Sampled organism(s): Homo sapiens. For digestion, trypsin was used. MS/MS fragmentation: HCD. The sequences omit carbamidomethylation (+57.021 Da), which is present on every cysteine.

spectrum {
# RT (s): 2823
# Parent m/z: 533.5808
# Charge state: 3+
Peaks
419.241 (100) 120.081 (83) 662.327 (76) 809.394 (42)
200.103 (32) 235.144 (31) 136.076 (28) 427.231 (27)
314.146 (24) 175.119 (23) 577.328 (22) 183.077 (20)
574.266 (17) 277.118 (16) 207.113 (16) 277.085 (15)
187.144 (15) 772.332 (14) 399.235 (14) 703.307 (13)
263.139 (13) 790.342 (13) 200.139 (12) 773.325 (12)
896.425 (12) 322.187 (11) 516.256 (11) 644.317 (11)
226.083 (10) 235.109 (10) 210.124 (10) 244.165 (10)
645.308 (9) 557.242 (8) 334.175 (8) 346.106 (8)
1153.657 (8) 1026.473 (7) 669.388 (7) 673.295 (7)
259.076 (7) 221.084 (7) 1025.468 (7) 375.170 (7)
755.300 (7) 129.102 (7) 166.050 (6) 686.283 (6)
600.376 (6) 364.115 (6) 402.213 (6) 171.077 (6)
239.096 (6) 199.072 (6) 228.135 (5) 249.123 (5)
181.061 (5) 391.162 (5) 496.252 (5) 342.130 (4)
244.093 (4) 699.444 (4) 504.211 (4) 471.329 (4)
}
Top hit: AQNIM[Oxidation]ESFENPFR (confidence 99%)
PTMs: oxidation on M5; Elemental formula: C69H103N19O23S; Calculated mass: 1597.7195 Da; Precursor mass error: +0.7 ppm; Share of listed intensity explained: 75%; Bond coverage: 10 of 12; Species: Homo sapiens; Neutral mass: 1597.721 Da
Labelled peaks:
m/z 120.081: imm F
m/z 175.119: y1
m/z 183.077: b2-NH3
m/z 200.103: b2
m/z 200.139: int(NI-CO)
m/z 207.113: int(SF-CO)
m/z 210.124: y3++
m/z 226.083: int(EN-H2O)
m/z 228.135: int(NI)
m/z 235.109: int(SF)
m/z 244.093: int(EN)
m/z 249.123: int(FE-CO)
m/z 259.076: int(M[Oxidation]E-H2O)
m/z 277.085: int(M[Oxidation]E)
m/z 277.118: int(FE)
m/z 314.146: b3
m/z 322.187: y2
m/z 346.106: int(M[Oxidation]ES-H2O)
m/z 364.115: int(M[Oxidation]ES)
m/z 375.170: int(NIM[Oxidation])
m/z 391.162: int(FEN)
m/z 399.235: a4
m/z 402.213: y3-NH3
m/z 419.241: y3
m/z 427.231: b4
m/z 504.211: int(NIM[Oxidation]E)
m/z 516.256: y4-NH3
m/z 557.242: b5-NH3
m/z 574.266: b5
m/z 644.317: y5-H2O
m/z 662.327: y5
m/z 686.283: b6-NH3
m/z 703.307: b6
m/z 772.332: b7-H2O
m/z 790.342: b7
m/z 809.394: y6
m/z 896.425: y7
m/z 1025.468: y8
m/z 1026.473: y8 iso1